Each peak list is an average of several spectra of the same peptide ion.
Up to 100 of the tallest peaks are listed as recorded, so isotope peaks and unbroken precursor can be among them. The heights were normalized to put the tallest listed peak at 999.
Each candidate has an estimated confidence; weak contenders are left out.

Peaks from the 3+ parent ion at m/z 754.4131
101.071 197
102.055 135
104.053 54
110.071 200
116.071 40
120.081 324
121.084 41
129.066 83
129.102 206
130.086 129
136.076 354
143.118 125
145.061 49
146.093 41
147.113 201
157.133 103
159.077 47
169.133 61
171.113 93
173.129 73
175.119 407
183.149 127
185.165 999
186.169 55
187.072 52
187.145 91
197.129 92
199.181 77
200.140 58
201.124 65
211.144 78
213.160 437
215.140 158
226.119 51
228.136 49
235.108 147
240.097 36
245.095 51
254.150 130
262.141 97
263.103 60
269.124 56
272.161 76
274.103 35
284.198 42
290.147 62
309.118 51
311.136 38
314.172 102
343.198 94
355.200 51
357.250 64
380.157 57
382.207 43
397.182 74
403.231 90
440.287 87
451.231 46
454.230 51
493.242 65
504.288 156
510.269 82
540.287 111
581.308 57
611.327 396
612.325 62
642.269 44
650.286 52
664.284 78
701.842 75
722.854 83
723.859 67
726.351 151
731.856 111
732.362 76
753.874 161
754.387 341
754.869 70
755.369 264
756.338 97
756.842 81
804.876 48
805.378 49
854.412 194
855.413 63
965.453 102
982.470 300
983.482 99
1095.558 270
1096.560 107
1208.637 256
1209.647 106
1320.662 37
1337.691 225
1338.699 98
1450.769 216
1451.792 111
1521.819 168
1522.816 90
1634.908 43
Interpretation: VIAGQGTLALELLQQDAHLDR
Confidence: 0.99
Lower-ranked matches: -
Elemental formula: C98H165N29O32 | Share of listed intensity explained: 55% | Bond coverage: 16 of 20 | From protein: L-threonine dehydratase biosynthetic IlvA (ilvA, P04968) | Protein positions: 162-182 | Organism: Escherichia coli
Interpreted peaks: immonium Q = 101.07 | immonium E = 102.06 | immonium H = 110.07 | int AG = 129.07 | int GT = 159.08 | y1+ = 175.12 | a2+ = 185.17 | a2+ 13C = 186.17 | int DA = 187.07 | int TL-CO = 187.15 | int TL-H2O = 197.13 | b2+ = 213.16 | int TL = 215.14 | int GTL-H2O = 254.15 | int GTL = 272.16 | b3+ = 284.20 | y2+ = 290.15 | int ALE = 314.17 | int GTLA = 343.20 | y3+ = 403.23 | y4+ = 540.29 | y5+ = 611.33 | y5+ 13C = 612.33 | y6+ = 726.35 | y7+ = 854.41 | y7+ 13C = 855.41 | y8-NH3+ = 965.45 | y8+ = 982.47 | y8+ 13C = 983.48 | y9+ = 1095.56 | y9+ 13C = 1096.56 | y10+ = 1208.64 | y10+ 13C = 1209.65 | y11-NH3+ = 1320.66 | y11+ = 1337.69 | y11+ 13C = 1338.70 | y12+ = 1450.77 | y12+ 13C = 1451.79 | y13+ = 1521.82 | y13+ 13C = 1522.82 | y14+ = 1634.91

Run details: In terms of species, the sample is from Escherichia coli. The fragments were produced by HCD.